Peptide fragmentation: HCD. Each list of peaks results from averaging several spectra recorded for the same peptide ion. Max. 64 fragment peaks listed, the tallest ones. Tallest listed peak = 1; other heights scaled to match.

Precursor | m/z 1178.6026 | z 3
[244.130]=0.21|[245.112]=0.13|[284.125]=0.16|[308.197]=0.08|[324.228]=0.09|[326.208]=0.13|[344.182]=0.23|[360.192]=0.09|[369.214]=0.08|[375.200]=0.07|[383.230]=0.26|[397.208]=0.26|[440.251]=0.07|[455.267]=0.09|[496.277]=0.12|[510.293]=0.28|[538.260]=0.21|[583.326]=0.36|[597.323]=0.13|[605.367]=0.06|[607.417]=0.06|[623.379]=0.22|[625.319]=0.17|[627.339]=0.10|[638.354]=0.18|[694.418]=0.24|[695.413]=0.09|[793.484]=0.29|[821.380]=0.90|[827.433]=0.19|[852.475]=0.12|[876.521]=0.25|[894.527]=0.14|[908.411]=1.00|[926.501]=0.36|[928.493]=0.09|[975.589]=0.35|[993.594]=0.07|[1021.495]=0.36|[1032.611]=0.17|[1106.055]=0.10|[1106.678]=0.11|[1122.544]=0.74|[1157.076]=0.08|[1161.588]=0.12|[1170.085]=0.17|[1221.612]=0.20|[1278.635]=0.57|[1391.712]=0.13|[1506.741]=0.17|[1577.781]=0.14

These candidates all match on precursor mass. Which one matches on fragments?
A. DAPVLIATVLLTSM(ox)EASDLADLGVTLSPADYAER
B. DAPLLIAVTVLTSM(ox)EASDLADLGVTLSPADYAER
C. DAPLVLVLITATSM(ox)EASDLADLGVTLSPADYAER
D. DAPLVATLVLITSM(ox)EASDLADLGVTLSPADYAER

Answer: B

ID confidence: 0.99
Labelled peaks:
b3: 284.125
int. PLL: 324.228
a4: 369.214
y3: 375.200
b4: 397.208
b5: 510.293
y4: 538.260
b6-H2O: 605.367
int. PLLIAV: 607.417
b6: 623.379
b7: 694.418
b7 13C: 695.413
b8: 793.484
y7: 821.380
b9-H2O: 876.521
b9: 894.527
y8: 908.411
b10-H2O: 975.589
b10: 993.594
y9: 1021.495
b11: 1106.678
y10: 1122.544
y11: 1221.612
y12: 1278.635
y13: 1391.712
y14: 1506.741
y15: 1577.781